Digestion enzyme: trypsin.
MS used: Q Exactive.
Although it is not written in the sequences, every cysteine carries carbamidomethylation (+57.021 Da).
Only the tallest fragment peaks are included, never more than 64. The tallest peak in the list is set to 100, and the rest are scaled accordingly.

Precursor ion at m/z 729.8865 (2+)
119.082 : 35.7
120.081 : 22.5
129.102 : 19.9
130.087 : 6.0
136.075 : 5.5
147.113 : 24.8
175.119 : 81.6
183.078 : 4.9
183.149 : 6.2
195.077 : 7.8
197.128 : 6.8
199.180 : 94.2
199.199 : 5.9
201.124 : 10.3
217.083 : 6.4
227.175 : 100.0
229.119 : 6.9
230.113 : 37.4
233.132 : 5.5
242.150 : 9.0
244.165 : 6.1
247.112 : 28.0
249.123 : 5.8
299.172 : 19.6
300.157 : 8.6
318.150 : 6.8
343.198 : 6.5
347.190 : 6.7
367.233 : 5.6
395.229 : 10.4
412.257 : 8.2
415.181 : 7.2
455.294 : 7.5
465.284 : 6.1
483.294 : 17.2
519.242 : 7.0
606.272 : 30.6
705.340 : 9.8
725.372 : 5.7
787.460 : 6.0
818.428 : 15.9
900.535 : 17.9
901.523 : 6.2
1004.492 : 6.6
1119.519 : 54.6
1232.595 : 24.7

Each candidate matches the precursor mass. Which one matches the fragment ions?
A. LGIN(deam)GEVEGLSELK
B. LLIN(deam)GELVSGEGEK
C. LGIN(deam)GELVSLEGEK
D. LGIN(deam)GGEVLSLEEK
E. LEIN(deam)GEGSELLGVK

B.

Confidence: 99%
Assigned peaks:
129.102  y1-H2O
130.087  y1-NH3
147.113  y1
199.180  a2
201.124  int IN(deam)-CO
227.175  b2
229.119  int IN(deam)
300.157  int GEL
415.181  int IN(deam)GE
455.294  b4
519.242  y5
606.272  y6
705.340  y7
818.428  y8
1004.492  y10
1119.519  y11
1232.595  y12